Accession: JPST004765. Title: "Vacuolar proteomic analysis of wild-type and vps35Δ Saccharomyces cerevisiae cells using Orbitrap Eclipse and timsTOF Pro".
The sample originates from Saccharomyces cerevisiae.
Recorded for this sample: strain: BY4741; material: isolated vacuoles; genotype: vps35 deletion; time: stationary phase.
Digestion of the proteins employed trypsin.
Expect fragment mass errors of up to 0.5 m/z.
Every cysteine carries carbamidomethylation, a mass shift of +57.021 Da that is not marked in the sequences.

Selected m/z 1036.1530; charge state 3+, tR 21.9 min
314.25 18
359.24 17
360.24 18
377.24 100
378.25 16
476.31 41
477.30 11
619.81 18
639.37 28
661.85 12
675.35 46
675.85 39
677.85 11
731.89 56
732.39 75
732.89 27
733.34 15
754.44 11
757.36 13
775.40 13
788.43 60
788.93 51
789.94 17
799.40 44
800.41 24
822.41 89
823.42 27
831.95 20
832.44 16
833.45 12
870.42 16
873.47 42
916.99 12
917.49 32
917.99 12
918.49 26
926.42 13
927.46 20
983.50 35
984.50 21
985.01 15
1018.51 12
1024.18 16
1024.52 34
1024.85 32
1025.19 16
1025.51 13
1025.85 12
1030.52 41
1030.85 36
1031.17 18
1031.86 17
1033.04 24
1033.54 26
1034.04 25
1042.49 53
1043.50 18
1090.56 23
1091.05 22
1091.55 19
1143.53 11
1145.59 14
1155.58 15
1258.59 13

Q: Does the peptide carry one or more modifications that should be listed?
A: No, there is none to report.

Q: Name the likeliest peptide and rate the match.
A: VHNNDEIPADMILLSTSDVDGACYVETK 99%

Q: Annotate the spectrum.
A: 359.24 y3-H2O+; 360.24 y3-NH3+; 377.24 y3+; 378.25 y3+ M+1; 476.31 y4+; 477.30 y4+ M+1; 639.37 y5+; 675.35 b12++; 731.89 b13++; 788.43 b14++; 799.40 y6+; 800.41 y6+ M+1; 822.41 b7+; 823.42 b7+ M+1; 831.95 b15++; 870.42 y7+; 873.47 b16-H2O++; 916.99 b17-H2O++; 927.46 y8+; 983.50 b18++; 1024.18 b19-H2O++; 1030.52 precursor-H2O+++; 1033.04 b19++; 1042.49 y9+; 1043.50 y9+ M+1; 1090.56 b20++; 1143.53 y21++; 1145.59 b22-H2O++

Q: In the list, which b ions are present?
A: b7, b12, b13, b14, b15, b18, b19 and b20.

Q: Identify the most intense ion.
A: The identity of the m/z 377.24 peak is y3+: the last 3 residues (ETK), charge 1+.

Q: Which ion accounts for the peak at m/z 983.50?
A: The m/z 983.50 peak is b18++, meaning the first 18 residues (VHNNDEIPADMILLSTSD), charge 2+.

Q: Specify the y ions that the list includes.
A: y3, y4, y5, y6, y7, y8, y9 and y21.